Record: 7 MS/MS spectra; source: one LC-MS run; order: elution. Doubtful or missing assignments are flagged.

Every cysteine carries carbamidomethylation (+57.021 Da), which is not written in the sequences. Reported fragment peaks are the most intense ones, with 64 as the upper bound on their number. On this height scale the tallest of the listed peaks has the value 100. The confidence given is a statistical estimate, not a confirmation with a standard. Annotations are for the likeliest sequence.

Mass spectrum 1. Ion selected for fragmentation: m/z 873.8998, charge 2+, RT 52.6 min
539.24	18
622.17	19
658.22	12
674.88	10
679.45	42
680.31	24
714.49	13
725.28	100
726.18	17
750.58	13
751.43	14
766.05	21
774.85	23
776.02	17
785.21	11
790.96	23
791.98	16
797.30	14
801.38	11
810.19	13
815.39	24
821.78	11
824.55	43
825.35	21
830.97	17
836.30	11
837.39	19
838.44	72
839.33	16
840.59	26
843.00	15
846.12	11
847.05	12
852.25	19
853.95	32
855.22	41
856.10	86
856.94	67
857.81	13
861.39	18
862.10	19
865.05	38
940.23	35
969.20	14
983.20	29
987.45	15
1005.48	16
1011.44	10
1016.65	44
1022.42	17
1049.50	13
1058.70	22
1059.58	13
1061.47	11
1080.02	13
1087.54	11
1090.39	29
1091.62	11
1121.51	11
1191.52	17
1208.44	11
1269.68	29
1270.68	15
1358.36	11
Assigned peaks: y_5 (539.24); b_6 (622.17); y_7 (725.28); y_7 iso1 (726.18); y_15(2+) (766.05); y_8 (838.44); y_8 iso1 (839.33); precursor-H2O(2+) (865.05); b_10-NH3 (1005.48); b_10 (1022.42); b_11-H2O (1061.47); b_12-NH3 (1191.52); b_12 (1208.44); y_13 (1269.68); y_13 iso1 (1270.68)
Proposed peptides:
  TDNFGSSSLIGEGSYGR, probability 90%
Elemental formula: C73H111N21O29
Matched intensity: 29%

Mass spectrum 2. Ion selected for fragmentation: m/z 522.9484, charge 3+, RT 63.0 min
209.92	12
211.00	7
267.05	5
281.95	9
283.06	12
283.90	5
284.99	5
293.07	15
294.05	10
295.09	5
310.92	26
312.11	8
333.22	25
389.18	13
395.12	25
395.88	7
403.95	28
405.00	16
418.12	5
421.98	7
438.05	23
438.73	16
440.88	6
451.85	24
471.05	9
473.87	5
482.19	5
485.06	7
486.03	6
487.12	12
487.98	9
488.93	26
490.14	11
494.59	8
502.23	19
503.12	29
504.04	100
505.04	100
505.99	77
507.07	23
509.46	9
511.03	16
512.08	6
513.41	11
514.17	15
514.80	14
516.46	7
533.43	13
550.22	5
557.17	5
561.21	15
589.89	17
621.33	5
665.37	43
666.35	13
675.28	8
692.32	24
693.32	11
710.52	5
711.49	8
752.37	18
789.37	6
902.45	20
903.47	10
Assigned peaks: y_5(2+) (333.22); y_3 (389.18); b_7(2+) (395.12); y_7(2+) (438.73); b_8(2+) (451.85); y_8(2+) (473.87); y_4 (502.23); b_9(2+) (533.43); b_10(2+) (589.89); b_5 (621.33); y_5 (665.37); y_5 iso1 (666.35); b_6-NH3 (675.28); b_6 (692.32); b_6 iso1 (693.32); b_7 (789.37); b_8 (902.45); b_8 iso1 (903.47)
Proposed peptides:
  VPYFNAPIYLQNK, probability 99%
Elemental formula: C76H111N17O19
Matched intensity: 28%

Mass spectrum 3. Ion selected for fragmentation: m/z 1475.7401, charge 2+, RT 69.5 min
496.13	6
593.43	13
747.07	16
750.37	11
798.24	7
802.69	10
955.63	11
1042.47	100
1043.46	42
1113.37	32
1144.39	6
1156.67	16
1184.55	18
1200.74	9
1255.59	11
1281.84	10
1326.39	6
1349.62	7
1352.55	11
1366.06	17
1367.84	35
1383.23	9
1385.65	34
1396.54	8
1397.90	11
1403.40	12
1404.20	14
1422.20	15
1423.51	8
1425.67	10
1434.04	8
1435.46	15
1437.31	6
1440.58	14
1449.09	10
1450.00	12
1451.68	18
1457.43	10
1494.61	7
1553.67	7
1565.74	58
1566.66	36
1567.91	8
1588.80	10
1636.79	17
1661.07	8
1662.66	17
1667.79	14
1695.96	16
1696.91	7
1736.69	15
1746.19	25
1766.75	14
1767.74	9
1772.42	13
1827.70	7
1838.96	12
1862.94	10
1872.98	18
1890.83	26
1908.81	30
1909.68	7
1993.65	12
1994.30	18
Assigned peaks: y_12 (1042.47); y_12 iso1 (1043.46); y_13 (1113.37); y_14 (1184.55); b_13 (1200.74); y_15 (1255.59); b_16 (1385.65); y_18-NH3 (1451.68); b_18 (1553.67); y_19 (1565.74); y_19 iso1 (1566.66); y_20 (1636.79); a_20 (1667.79); b_20 (1695.96); b_20 iso1 (1696.91); b_21 (1766.75); b_21 iso1 (1767.74); b_23-H2O (1890.83); b_23 (1908.81); b_23 iso1 (1909.68)
Proposed peptides:
  SVDDLILSVGSGGGGAPAAAAAAPAAGGAAAAEEK, probability 90%
Elemental formula: C124H204N36O47
Matched intensity: 49%

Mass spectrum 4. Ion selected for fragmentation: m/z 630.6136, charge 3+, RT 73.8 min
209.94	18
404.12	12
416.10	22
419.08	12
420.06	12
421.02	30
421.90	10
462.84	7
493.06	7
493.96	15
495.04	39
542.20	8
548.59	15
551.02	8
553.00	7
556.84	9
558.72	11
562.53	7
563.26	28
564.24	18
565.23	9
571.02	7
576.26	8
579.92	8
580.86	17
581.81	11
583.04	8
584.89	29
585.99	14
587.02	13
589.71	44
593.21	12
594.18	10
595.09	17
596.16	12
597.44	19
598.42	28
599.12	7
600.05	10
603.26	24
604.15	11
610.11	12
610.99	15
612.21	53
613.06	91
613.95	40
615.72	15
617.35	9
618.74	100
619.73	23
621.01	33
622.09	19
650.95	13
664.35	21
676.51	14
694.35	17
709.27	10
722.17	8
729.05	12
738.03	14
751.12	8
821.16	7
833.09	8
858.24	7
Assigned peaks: y_4 (416.10); b_9(2+) (542.20); y_5 (563.26); y_10(2+) (584.89); b_10-H2O(2+) (589.71); b_5 (621.01); b_11(2+) (664.35); y_6 (694.35); b_6 (722.17); b_12(2+) (738.03)
Proposed peptides:
  EFDNDTPYTIMFGPDK, probability 90%
Elemental formula: C85H120N18O29S
Matched intensity: 19%

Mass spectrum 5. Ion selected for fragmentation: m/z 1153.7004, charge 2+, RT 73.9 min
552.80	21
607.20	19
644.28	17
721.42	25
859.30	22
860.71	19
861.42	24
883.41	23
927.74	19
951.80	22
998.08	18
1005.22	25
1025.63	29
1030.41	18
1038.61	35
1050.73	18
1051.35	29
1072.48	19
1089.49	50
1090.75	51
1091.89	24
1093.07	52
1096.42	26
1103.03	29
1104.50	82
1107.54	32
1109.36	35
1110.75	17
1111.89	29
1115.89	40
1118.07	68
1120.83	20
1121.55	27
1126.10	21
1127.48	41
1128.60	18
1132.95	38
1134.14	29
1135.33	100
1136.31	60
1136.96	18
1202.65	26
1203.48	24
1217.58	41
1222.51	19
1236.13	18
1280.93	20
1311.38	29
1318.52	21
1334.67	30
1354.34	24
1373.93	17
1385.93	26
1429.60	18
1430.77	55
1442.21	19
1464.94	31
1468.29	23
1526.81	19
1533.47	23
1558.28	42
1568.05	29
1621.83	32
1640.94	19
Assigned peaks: b_8-H2O (721.42); y_20(2+) (1005.22); b_12 (1089.49); y_10 (1104.50); b_13 (1202.65); b_13 iso1 (1203.48); y_11 (1217.58); y_13 (1373.93); y_14 (1430.77); b_16 (1526.81); y_15 (1568.05); b_17 (1640.94)
Proposed peptides:
  LLAGVTIAHGGVIPNINPVLLPK, probability 60%
  LLAGVTIAHGGVLPNINPVLLPK, probability 30%

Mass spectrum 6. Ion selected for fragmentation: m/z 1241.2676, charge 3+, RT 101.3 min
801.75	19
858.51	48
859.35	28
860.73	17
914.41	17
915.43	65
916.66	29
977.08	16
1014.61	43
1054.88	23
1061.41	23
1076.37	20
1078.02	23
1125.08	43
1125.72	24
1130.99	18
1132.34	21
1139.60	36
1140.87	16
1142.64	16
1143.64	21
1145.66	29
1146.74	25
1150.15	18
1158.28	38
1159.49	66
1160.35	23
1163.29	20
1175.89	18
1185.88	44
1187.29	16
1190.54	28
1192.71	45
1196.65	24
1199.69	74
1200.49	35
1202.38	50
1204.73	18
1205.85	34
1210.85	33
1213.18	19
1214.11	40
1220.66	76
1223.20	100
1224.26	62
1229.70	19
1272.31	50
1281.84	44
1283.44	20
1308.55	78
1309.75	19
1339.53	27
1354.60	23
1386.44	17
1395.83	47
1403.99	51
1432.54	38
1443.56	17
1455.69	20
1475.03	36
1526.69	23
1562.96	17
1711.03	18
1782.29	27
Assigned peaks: y_8 (858.51); y_8 iso1 (859.35); b_9-H2O (914.41); y_9 (915.43); y_10 (1014.61); y_11 (1145.66); y_11 iso1 (1146.74); y_23(2+) (1281.84); y_12 (1308.55); y_12 iso1 (1309.75); y_24(2+) (1339.53); b_24(2+) (1354.60); y_25(2+) (1395.83); b_25(2+) (1403.99); b_26(2+) (1432.54); y_13 (1455.69); y_14 (1526.69)
Proposed peptides:
  EGVQSFQGVLDGKYDDLSEQAFYMVGGIEEVIAK, probability 90%
Elemental formula: C166H253N39O56S
Matched intensity: 30%

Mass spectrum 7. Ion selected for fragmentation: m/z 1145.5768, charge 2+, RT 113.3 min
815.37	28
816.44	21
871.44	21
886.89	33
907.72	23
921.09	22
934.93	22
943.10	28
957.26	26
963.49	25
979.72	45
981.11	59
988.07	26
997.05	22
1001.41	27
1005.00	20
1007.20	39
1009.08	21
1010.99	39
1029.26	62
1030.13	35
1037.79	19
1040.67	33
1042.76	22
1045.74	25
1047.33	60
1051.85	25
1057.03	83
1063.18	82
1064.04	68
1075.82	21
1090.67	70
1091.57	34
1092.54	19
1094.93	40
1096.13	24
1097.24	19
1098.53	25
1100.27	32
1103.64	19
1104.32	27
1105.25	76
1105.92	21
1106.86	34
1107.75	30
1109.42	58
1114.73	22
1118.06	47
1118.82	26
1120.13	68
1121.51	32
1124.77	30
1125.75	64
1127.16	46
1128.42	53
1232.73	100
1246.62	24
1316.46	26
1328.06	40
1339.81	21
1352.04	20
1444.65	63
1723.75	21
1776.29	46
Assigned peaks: y_7 (815.37); y_9 (957.26); y_19(2+) (1005.00); y_20(2+) (1040.67); b_11 (1105.25); b_13-NH3 (1316.46); y_14 (1444.65)
Proposed peptides:
  (pyro)-QVAAFAQFGSDLDAATQALLNR, probability 90%
Elemental formula: C101H156N28O33
Matched intensity: 12%

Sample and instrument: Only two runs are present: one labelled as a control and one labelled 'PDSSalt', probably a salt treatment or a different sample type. Protein digestion was performed with trypsin. Fragmentation technique: CID. Expect fragment mass errors of up to 0.5 m/z.